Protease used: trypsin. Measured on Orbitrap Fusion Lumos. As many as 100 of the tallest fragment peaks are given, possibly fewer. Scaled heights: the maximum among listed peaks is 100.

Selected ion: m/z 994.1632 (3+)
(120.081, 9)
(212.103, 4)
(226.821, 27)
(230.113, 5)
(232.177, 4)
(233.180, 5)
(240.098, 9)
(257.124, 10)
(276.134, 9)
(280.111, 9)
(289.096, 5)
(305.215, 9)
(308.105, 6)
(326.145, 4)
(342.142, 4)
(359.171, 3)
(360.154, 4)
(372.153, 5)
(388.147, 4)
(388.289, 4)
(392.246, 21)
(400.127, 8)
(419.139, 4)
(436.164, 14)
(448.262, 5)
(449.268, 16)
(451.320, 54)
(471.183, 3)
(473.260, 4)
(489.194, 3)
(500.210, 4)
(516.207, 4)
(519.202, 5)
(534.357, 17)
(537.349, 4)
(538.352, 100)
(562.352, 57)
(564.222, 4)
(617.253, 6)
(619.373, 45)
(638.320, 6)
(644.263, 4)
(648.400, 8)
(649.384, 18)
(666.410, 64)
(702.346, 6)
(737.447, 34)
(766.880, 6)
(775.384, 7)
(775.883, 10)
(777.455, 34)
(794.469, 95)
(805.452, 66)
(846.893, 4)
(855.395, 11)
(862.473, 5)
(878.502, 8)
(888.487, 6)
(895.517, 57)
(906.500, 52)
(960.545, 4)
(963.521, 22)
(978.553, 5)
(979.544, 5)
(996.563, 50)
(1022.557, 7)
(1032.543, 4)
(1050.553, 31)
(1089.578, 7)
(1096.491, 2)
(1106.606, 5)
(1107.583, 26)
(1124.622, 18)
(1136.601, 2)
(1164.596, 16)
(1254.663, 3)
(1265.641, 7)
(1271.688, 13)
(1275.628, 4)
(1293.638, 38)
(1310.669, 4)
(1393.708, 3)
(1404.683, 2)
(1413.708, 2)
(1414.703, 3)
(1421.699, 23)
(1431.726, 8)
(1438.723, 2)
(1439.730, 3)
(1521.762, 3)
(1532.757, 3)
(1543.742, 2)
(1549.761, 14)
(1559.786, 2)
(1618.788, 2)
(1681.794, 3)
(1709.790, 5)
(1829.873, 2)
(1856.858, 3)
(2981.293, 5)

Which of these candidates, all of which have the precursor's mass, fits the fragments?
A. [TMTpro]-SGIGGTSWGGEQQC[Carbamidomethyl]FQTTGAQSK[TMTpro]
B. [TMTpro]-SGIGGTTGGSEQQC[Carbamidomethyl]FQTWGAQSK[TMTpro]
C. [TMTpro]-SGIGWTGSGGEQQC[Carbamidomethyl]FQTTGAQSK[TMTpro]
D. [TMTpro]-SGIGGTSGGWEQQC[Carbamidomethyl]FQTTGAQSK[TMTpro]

Candidate C. Matching b and y ions: 25 for A, 11 for B, 27 for C and 23 for D.

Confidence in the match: 0.99
Peak identities: y1 +K[TMTpro] (451.320); y2 +S (538.352); y3 +Q (666.410); y4 +A (737.447); y5 +G (794.469); y6 +T (895.517); y6^2 (448.262); y7 +T (996.563); y8 +Q (1124.622); y9 +F (1271.688); y10 +C[Carbamidomethyl] (1431.726); y11 +Q (1559.786); b1 +[TMTpro]-S (392.246); b2 +G (449.268); b3 +I (562.352); b4 +G (619.373); b5 +W (805.452); b6 +T (906.500); b7 +G (963.521); b8 +S (1050.553); b9 +G (1107.583); b10 +G (1164.596); b11 +E (1293.638); b12 +Q (1421.699); b13 +Q (1549.761); b14 +C[Carbamidomethyl] (1709.790); b15 +F (1856.858); y3-H2O (648.400); y3-NH3 (649.384); y7-H2O (978.553); y7-NH3 (979.544); y8-H2O (1106.606); y9-NH3 (1254.663); y10-H2O (1413.708); y10-NH3 (1414.703); b6-H2O (888.487); b8-H2O (1032.543); b11-H2O (1275.628); b12-NH3 (1404.683); a3 (534.357); a5 (777.455); a6 (878.502); a8 (1022.557); a10 (1136.601); a11 (1265.641); a12 (1393.708); a13 (1521.762); a14 (1681.794); int(QT-H2O) (212.103); int(QT) (230.113); int(QQ) (257.124); int(FQ) (276.134); int(C[Carbamidomethyl]F-CO) (280.111); int(QC[Carbamidomethyl]) (289.096); int(C[Carbamidomethyl]F) (308.105); int(GGEQ) (372.153); int(QC[Carbamidomethyl]F) (436.164); int(QQC[Carbamidomethyl]F) (564.222); imm F (120.081); intact tag (305.215)